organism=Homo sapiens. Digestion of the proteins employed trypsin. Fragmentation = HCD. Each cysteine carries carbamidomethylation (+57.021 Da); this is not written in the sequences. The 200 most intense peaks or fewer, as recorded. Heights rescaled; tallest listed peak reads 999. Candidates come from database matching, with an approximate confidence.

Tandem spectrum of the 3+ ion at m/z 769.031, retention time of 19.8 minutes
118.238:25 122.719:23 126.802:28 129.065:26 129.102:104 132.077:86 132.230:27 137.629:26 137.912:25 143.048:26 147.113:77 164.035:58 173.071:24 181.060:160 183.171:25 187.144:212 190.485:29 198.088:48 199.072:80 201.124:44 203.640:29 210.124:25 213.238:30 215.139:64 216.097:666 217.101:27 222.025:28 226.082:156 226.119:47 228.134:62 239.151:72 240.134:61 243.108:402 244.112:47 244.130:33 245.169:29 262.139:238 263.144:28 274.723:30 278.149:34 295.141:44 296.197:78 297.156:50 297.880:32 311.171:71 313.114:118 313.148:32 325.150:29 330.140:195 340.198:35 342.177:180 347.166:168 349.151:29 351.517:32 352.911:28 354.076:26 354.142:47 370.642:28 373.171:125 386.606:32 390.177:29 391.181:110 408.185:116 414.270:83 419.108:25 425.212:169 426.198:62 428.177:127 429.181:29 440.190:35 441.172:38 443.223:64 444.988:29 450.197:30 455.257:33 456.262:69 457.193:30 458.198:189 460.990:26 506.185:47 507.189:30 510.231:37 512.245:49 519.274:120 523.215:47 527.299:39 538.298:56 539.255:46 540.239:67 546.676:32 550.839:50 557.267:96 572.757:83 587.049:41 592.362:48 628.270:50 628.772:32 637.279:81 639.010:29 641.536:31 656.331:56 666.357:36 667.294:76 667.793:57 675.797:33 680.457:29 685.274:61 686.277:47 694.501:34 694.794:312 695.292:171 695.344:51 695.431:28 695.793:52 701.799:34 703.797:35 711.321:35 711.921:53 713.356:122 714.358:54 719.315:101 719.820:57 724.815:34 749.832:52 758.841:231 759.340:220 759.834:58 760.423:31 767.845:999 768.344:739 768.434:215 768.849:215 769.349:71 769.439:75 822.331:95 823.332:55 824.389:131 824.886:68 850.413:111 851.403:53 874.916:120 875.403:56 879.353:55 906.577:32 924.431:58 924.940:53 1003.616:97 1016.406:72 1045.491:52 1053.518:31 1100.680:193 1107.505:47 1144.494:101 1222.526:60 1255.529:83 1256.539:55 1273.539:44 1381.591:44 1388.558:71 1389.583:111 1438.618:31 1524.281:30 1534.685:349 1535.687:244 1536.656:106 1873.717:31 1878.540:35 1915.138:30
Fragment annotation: 147.113 y1, 262.139 y2, 391.181 y3, 519.274 y4, 656.331 y5, 713.356 y6, 850.413 y7, 1107.505 y9, 1222.526 y10, 675.797 y11²⁺, 719.315 y12²⁺, 1534.685 y13, 824.389 y14²⁺, 874.916 y15²⁺, 924.431 y16²⁺, 1045.491 y18²⁺, 216.097 b2, 330.140 b3, 458.198 b4, 557.267 b5, 129.102 y1-H2O, 244.130 y2-H2O, 373.171 y3-H2O, 695.344 y6-H2O, 667.294 y11-NH3²⁺, 758.841 y13-H2O²⁺, 198.088 b2-H2O, 199.072 b2-NH3, 313.114 b3-NH3, 440.190 b4-H2O, 441.172 b4-NH3, 539.255 b5-H2O, 540.239 b5-NH3, 1438.618 b13-NH3, 187.144 internal-TI-CO, 201.124 internal-VT, 215.139 internal-TI, 228.134 internal-QV, 243.108 internal-QN, 295.141 internal-PSQ-H2O, 313.148 internal-PSQ, 342.177 internal-NQV, 428.177 internal-PSQD, 443.223 internal-NQVT, 510.231 internal-HKEN[Deamidated], 685.274 internal-PSQDQE, 217.101 b2 M+1, 244.112 internal-QN M+1, 263.144 y2 M+1, 429.181 internal-PSQD M+1, 667.793 y11-NH3²⁺ M+1, 686.277 internal-PSQDQE M+1, 714.358 y6 M+1, 719.820 y12²⁺ M+1, 759.340 y13-H2O²⁺ M+1, 824.886 y14²⁺ M+1, 924.940 y16²⁺ M+1, 1535.687 y13 M+1
Candidate sequences:
1. SQNQVTIPSQDQEHGHKEN[Deamidated]K (confidence 0.99)
Mods: deamidation on N19
Share of listed intensity explained: 44%
Bonds covered: 17 of 19
Protein match: Semenogelin-2 (SEMG2, Q02383)
Neutral mass: 2304.071 Da
Order not fixed by the main ion series: S1-Q2, Q12-E13